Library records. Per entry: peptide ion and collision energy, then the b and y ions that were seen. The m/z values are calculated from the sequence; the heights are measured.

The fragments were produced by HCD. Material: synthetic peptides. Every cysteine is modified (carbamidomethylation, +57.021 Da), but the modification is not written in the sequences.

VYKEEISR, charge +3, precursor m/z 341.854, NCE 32
175.119|12 y1
262.151|15 y2
375.235|13 y3
381.211|12 y6++
504.278|26 y4
633.320|100 y5
761.415|14 y6
762.403|7 b6

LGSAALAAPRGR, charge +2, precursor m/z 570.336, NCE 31
171.113|33 b2
175.119|79 y1
232.140|52 y2
258.145|28 b3
314.188|16 y6++
329.182|26 b4
370.730|22 y7++
400.219|53 b5
406.248|18 y8++
441.767|22 y9++
485.294|99 y4
513.303|14 b6
513.794|66 y11++
556.331|38 y5
584.340|29 b7
627.369|100 y6
740.453|58 y7
811.490|56 y8
965.553|13 b11
1026.580|11 y11

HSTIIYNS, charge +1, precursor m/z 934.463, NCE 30
225.098|55 b2
326.146|36 b3
439.230|100 b4
552.314|72 b5
715.377|19 b6
829.420|10 b7

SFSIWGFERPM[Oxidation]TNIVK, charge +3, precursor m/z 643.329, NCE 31
147.113|33 y1
235.108|58 b2
246.181|29 y2
322.140|36 b3
359.265|4 y3
487.776|2 y8++
552.298|4 y9++
621.303|4 b5
625.832|11 y10++
654.342|67 y11++
721.391|4 y6
747.382|100 y12++
803.924|18 y13++
818.444|4 y7
847.440|62 y14++
974.545|2 y8
1307.678|4 y11

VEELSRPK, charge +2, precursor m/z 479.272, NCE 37
147.113|8 y1
229.118|49 b2
244.166|17 y2
358.161|7 b3
400.267|6 y3
487.299|33 y4
600.383|41 y5
714.378|2 b6
729.425|100 y6
858.468|50 y7